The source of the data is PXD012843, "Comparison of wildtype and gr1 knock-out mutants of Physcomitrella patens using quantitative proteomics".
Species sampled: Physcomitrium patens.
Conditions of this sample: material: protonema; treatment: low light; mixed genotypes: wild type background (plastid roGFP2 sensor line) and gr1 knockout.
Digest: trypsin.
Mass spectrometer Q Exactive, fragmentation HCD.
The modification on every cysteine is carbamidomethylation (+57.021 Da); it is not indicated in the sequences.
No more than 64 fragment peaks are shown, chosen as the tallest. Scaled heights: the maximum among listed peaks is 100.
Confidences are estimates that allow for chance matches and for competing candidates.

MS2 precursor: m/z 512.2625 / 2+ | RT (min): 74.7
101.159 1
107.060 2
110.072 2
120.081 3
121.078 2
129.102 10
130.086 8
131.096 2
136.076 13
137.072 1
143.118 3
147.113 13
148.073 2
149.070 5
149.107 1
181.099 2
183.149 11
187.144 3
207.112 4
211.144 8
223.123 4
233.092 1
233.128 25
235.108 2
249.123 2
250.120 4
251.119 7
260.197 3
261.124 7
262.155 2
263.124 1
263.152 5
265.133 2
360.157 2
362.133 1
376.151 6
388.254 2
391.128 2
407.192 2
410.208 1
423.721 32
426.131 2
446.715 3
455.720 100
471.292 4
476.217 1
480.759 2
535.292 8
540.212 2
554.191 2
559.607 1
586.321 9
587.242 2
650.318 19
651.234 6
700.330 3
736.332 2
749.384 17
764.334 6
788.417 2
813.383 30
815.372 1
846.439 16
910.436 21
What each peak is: 129.10 (y1-H2O) | 130.09 (y1-NH3) | 136.08 (imm Y) | 147.11 (y1) | 183.15 (a2) | 211.14 (b2) | 233.13 (int. PY-CO) | 260.20 (y2) | 261.12 (int. PY) | 376.15 (int. PYD) | 388.25 (y3) | 391.13 (int. DM(+15.99)Q) | 407.19 (y6++) | 423.72 (y7-CH4SO++) | 426.13 (int. YDM(+15.99)) | 446.72 (y7-H2O++) | 455.72 (y7++) | 471.29 (y4-CH4SO) | 535.29 (y4) | 554.19 (int. YDM(+15.99)Q) | 586.32 (y5-CH4SO) | 650.32 (y5) | 700.33 (b6-CH4SO) | 736.33 (a6) | 749.38 (y6-CH4SO) | 764.33 (b6) | 813.38 (y6) | 846.44 (y7-CH4SO) | 910.44 (y7)
Proposed peptide: IPYDM(+15.99)QIK
Assignment confidence: 99%
Mods: oxidation on M5; Molecular formula: C46H74N10O14S; Calculated monoisotopic mass: 1022.5107 Da; Source protein: Cytochrome f (petA, Q6YXL3); Protein positions: 86-93; Protein's organism: Physcomitrium patens; Observed mass: 1022.510 Da; Residues whose order the peaks leave open: none